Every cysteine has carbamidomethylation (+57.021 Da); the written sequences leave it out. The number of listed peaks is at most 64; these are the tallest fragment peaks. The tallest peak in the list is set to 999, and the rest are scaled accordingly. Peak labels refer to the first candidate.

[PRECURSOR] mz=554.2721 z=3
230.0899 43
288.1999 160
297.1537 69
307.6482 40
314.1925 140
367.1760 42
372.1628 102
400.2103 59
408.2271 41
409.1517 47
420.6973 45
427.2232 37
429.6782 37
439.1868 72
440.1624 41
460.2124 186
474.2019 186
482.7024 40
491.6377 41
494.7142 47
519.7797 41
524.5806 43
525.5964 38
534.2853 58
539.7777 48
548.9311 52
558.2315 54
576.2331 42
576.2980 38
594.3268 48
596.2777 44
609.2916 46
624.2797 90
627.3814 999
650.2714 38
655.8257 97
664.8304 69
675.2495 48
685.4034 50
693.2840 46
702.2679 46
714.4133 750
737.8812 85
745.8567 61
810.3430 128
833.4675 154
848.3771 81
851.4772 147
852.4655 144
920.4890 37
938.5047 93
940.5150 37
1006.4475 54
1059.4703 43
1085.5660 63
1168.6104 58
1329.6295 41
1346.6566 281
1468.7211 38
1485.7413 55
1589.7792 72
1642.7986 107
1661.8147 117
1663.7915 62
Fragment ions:
y2: 288.1999
y5: 627.3814
y5^2+: 314.1925
y6: 714.4133
y7: 851.4772
y8: 938.5047
y9: 1085.5660
y11: 1346.6566
y12^2+: 737.8812
y13: 1589.7792
b7: 810.3430
b8^2+: 474.2019
y7-18: 833.4675
y8-18: 920.4890
y9-18^2+: 534.2853
y10-18: 1168.6104
y11-17: 1329.6295
y11-18^2+: 664.8304
b3-18: 297.1537
b5-18: 558.2315
CTF internal: 409.1517
Putative peptide: ADKCTFSHSPIELR (firm, 99%)
Modifications: only the fixed ones
Molecular formula: C71H113N21O23S
Theoretical neutral mass: 1659.8039 Da
Intensity explained: 59%
Bonds covered: 9 of 13
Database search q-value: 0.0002
Precursor neutral mass: 1659.794 Da
Order taken from the database: C4-T5, P10-E12, L13-R14

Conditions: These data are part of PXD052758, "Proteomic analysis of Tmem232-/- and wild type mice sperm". Sample species: Mus musculus. Cleavage enzyme: trypsin. Recorded on timsTOF Pro. The peak lists were processed by MaxQuant, which moves fragments of known charge to their 1+ m/z.